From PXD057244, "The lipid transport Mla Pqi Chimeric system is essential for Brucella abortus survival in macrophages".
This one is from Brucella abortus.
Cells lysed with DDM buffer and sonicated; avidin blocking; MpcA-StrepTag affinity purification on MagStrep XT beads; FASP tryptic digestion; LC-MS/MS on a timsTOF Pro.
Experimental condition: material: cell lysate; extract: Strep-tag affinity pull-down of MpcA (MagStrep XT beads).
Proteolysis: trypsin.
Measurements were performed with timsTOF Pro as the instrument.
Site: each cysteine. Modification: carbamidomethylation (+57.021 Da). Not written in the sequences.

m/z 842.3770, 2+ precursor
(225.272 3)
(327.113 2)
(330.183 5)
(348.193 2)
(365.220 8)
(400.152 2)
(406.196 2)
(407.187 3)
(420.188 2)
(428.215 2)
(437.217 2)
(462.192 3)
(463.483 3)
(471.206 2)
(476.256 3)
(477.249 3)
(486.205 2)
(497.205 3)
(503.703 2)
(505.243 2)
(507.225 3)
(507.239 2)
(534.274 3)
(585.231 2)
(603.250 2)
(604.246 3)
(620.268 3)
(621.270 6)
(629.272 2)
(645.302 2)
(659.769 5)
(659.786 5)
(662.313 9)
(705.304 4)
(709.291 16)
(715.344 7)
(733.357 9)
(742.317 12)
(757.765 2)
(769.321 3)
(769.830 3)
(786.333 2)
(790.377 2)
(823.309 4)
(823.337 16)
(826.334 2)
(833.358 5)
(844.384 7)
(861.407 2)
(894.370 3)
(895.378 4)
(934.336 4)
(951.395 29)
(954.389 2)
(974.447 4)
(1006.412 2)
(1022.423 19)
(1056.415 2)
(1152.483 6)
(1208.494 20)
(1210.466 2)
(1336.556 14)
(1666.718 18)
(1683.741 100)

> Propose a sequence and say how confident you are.
ISFQGEAGANSDTACR
Confidence: almost certain

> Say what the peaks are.
b3-H2O at 330.183; b3 at 348.193; internal SFQG at 420.188; b4 at 476.256; y4 at 507.239; y5-H2O at 604.246; y13-H2O²⁺ at 659.769; b6 at 662.313; y6 at 709.291; b7-H2O at 715.344; b7 at 733.357; y14²⁺ at 742.317; b8 at 790.377; y7 at 823.337; parent-H2O²⁺ at 833.358; b9-NH3 at 844.384; b9 at 861.407; y8 at 894.370; y8 iso1 at 895.378; y9 at 951.395; y10 at 1022.423; y12 at 1208.494; y13 at 1336.556; parent at 1683.741

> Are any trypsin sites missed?
The peptide contains none.

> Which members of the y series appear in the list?
y4, y6, y7, y8, y9, y10, y12, y13 and y14.